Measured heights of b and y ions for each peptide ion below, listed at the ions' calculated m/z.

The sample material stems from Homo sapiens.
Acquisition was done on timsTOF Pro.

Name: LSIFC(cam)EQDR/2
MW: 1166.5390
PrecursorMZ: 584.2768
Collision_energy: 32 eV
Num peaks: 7
201.123 696 b2
547.247 497 y4
707.278 333 y5
750.349 624 b6
854.346 999 y6
967.430 173 y7
1054.462 232 y8

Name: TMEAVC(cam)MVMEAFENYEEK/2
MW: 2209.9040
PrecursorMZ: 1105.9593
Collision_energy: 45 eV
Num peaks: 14
362.138 558 b3
433.175 999 b4
532.244 819 b5
682.304 531 y5
811.347 387 y6
823.315 522 b7
922.383 279 b8
958.415 720 y7
1029.452 846 y8
1158.495 441 y9
1182.466 585 b10
1289.535 216 y10
1519.644 540 y12
1679.675 648 y13

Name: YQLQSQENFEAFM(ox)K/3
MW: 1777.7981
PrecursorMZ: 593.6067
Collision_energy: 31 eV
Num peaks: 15
292.129 999 b2
294.148 384 y2
405.213 415 b3
441.217 289 y3
512.254 552 y4
533.272 447 b4
620.304 520 b5
641.296 347 y5
744.345 337 y12++
748.362 373 b6
788.365 405 y6
877.405 373 b7
902.408 589 y7
1031.450 626 y8
1338.596 195 b11

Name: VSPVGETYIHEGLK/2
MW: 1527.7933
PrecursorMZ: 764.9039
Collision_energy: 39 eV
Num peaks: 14
284.160 358 b3
383.229 89 b4
440.250 344 b5
446.261 999 y4
569.293 411 b6
583.320 680 y5
696.404 414 y6
859.467 269 y7
946.488 234 b9
960.515 298 y8
1089.557 276 y9
1146.579 475 y10
1245.647 138 y11
1342.700 305 y12

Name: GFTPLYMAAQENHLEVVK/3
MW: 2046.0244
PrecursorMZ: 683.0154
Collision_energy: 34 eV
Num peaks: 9
246.181 496 y2
345.250 329 y3
403.198 690 b4
583.812 999 y10++
822.924 593 y14++
871.451 303 y15++
1080.518 406 b10
1095.579 432 y9
1166.616 297 y10

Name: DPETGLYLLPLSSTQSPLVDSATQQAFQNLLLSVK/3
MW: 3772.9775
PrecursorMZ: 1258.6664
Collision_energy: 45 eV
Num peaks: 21
333.213 911 y3
446.297 990 y4
559.381 999 y5
613.283 686 b6
630.869 88 y11++
672.465 578 y6
745.422 744 y13++
776.346 999 b7
786.508 705 y7
889.430 921 b8
914.567 578 y8
1002.514 990 b9
1061.635 940 y9
1080.089 882 y20++
1099.567 637 b10
1132.672 333 y10
1194.642 392 y22++
1260.731 549 y11
1386.743 686 y26++
1388.790 617 y12
1487.763 314 b14

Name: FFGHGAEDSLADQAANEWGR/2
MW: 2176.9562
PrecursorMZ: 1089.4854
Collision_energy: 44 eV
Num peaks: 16
418.220 565 y3
489.224 999 b4
546.246 155 b5
617.283 619 b6
661.305 496 y5
732.342 542 y6
746.326 457 b7
803.379 186 y7
861.353 70 b8
931.438 410 y8
1046.465 720 y9
1117.502 465 y10
1247.533 906 b12
1317.618 310 y12
1432.645 310 y13
1689.746 333 y16

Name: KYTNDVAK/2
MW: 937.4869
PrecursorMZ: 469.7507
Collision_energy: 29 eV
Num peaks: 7
432.245 640 y4
546.288 663 y5
622.283 734 b5
647.336 484 y6
721.352 999 b6
792.389 913 b7
810.399 585 y7

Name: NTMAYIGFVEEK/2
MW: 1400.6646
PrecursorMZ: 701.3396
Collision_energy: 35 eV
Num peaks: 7
405.198 455 y3
418.175 999 b4
708.356 673 y6
821.440 544 y7
984.504 445 y8
1055.541 564 y9
1186.581 673 y10